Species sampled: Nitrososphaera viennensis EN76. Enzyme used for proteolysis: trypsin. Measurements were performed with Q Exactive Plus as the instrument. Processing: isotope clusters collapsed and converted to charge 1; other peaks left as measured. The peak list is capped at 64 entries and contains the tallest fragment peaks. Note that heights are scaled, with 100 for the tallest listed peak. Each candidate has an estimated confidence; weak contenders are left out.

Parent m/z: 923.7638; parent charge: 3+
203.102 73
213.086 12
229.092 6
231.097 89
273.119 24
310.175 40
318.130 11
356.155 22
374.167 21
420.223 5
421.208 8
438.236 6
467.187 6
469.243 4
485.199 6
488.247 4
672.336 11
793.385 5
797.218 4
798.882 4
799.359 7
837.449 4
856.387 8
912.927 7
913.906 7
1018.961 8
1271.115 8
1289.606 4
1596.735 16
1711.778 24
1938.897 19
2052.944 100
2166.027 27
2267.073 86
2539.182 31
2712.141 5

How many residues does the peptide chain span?
24 amino acid residues.

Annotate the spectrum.
310.175,y2
438.236,y3
672.336,y5
1596.735,y13
798.882,y13^2
1711.778,y14
856.387,y14^2
912.927,y15^2
1938.897,y16
2052.944,y17
2166.027,y18
2267.073,y19
2539.182,y22
231.097,b2
318.130,b3
420.223,y3-18
421.208,y3-17
213.086,b2-18
485.199,b5-18
203.102,a2
229.092,int NN
273.119,int SGQ
374.167,int SGQT

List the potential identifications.
TESGQTINNIDSGFFSRNESFQYK - 0.99

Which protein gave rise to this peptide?
Blue (type 1) copper domain-containing protein (NVIE_024190, A0A060HJE2), residues 232 to 255.

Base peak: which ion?
The ion y17 accounts for m/z 2052.944: the last 17 residues (NNIDSGFFSRNESFQYK), charge 1+.